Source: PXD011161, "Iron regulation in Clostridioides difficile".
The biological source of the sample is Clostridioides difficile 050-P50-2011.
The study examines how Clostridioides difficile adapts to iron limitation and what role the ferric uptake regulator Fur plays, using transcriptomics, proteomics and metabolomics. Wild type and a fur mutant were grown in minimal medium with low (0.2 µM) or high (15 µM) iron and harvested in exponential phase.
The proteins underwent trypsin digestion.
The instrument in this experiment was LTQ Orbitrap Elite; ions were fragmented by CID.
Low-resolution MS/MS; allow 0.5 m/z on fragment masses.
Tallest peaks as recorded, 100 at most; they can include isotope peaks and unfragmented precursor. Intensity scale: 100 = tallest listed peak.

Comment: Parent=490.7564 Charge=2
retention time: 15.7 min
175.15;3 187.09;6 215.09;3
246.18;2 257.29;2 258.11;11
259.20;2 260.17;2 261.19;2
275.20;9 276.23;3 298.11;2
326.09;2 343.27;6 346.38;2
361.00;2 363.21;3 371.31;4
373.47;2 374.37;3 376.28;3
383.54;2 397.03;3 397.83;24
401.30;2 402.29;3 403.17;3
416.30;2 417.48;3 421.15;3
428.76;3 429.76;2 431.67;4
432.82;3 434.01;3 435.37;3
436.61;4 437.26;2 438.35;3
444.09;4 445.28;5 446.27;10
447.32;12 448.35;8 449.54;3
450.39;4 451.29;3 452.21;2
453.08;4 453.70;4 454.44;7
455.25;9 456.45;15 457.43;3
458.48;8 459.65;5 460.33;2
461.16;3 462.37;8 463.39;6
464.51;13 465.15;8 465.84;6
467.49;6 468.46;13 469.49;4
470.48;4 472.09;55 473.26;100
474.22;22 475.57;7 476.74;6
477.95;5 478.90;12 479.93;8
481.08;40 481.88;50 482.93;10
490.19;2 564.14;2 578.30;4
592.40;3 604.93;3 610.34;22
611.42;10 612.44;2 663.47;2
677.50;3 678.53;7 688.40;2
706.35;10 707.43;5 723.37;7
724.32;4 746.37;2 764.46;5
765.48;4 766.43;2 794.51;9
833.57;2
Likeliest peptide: GEAIYGDKK (prob. 99%)
PTMs: none | Precursor error: +0.8 ppm | Share of listed intensity explained: 23% | Bond coverage: 5 of 8 | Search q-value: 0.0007 | Order taken from the database: G1-E2, G6-D7
Peak assignments: 187.09 = b2, 258.11 = b3, 275.20 = y2, 371.31 = b4, 397.83 = y7++, 447.32 = y4, 481.88 = parent-H2O++, 610.34 = y5, 611.42 = y5 iso1, 688.40 = b7-H2O, 706.35 = b7, 707.43 = b7 iso1, 794.51 = y7